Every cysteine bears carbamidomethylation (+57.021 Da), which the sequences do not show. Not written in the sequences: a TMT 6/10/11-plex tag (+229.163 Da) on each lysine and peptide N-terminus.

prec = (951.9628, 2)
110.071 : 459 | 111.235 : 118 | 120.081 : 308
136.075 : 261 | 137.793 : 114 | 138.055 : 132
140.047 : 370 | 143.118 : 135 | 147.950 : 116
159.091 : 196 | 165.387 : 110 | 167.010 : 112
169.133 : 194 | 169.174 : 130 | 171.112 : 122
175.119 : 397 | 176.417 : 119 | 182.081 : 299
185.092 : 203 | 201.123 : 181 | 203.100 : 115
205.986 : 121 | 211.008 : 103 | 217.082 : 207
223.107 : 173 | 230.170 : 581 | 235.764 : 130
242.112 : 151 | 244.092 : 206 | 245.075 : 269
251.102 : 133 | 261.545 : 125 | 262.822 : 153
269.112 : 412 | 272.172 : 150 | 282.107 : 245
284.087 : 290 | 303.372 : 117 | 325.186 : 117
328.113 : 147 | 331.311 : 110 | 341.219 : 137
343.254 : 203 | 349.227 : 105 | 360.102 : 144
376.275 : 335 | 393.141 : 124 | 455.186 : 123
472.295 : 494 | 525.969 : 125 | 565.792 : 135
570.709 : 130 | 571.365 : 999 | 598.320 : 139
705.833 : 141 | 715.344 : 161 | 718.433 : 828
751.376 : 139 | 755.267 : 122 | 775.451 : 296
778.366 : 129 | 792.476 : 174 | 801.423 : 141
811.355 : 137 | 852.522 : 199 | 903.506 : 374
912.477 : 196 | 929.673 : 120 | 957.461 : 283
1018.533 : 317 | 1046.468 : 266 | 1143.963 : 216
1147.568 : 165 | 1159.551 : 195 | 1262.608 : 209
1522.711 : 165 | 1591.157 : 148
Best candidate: IEVFGQDEDTTGLSY
Probability: 99%
Also possible: none close
PTMs: only the fixed ones
Elemental formula: C81[13C]4H128N17[15N]O31
Monoisotopic mass: 1901.9097 Da
Mass error: +0.7 ppm
Bond coverage: 11 of 14
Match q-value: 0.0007
From protein: Calcium-transporting ATPase (NEMVEDRAFT_v1g160437, A7RM93)
Protein positions: 642-656
Observed mass: 1901.911 Da
Specificity: one end was not made by the enzyme
Peak labels:
imm. F	120.081
imm. Y	136.075
y(1)	182.081
intact tag	230.170
y(2)-H2O	251.102
y(2)	269.112
b(1)	343.254
internal DED	360.102
b(2)	472.295
b(3)	571.365
b(4)	718.433
b(5)	775.451
b(6)	903.506
b(7)	1018.533
b(8)	1147.568
b(9)	1262.608

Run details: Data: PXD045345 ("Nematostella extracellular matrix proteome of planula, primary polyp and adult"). This one is from Nematostella vectensis. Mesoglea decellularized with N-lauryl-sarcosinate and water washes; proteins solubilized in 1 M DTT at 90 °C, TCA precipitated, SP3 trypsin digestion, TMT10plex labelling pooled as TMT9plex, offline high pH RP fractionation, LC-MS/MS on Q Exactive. Experimental condition: material: decellularized mesoglea (extracellular matrix). Enzymatic digestion was performed using trypsin. Instrument: Q Exactive.